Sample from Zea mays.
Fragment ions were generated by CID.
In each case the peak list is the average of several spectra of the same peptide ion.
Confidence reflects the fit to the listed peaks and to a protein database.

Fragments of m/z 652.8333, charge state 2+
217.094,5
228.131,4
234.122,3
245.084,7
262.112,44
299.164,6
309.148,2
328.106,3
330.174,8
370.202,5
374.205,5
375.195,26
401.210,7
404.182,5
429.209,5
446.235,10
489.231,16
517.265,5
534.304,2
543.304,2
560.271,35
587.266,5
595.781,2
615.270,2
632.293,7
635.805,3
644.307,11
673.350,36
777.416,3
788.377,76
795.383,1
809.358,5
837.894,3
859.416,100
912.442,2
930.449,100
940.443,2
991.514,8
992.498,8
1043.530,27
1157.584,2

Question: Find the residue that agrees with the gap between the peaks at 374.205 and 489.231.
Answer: The spacing comes out at 115.026. That corresponds to aspartate (D), residue mass 115.027.

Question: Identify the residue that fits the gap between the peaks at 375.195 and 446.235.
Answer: A difference of 71.040 is observed; it matches alanine (A), residue mass 71.037.

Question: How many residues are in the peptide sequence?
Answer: Peptide length = 12 residues.

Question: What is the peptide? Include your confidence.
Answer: FNIAADLADQAR (0.99)

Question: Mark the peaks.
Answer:
internal NI: 228.131
a2: 234.122
b2-NH3: 245.084
b2: 262.112
internal NIA: 299.164
internal NIAA: 370.202
y3: 374.205
b3: 375.195
b4-NH3: 429.209
b4: 446.235
y4: 489.231
b5: 517.265
y5: 560.271
b6-NH3: 615.270
b6: 632.293
p-NH3++: 644.307
y6: 673.350
y7: 788.377
y8: 859.416
y9-H2O: 912.442
y9: 930.449
y10: 1043.530
y11: 1157.584